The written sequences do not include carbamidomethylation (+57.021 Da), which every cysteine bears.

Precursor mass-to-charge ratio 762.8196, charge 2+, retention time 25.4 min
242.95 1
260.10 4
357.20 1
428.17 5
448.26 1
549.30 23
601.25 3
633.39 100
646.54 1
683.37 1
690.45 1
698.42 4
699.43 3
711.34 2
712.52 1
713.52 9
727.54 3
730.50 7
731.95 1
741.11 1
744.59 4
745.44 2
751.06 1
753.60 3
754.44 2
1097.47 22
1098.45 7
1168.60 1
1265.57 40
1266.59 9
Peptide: VCPAPCESACVM[+15.9949]K (0.90)
PTMs: oxidation on M12 | Monoisotopic mass: 1523.6241 Da | Precursor mass error: +0.4 ppm | Explained intensity: 83% | Bonds covered: 4 of 12 | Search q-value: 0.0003 | From protein: Glutamate synthase, small subunit (gltD, A0A0H3K6D0) | Measured neutral mass: 1523.625 Da | Order not fixed by the main ion series: P5-K13
Annotation: y9+ 1097.47, y9++ 549.30, y11+ 1265.57, y11++ 633.39, y12++ 713.52, b2+ 260.10, b3+ 357.20, b4+ 428.17, y9+ iso1 1098.45, y11+ iso1 1266.59

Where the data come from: The sample was prepared from Staphylococcus aureus subsp. aureus str. Newman. Recorded for this sample: strain: Newman; material: cells; medium: chemically defined medium without methionine; treatment: methionine addition after methionine deprivation; dose: 10 mM methionine; time: 60 min after methionine addition; method: Orbitrap Elite, label-free. Digestion was done with trypsin. Ions fragmented via CID. Fragment m/z values are accurate only to about 0.5.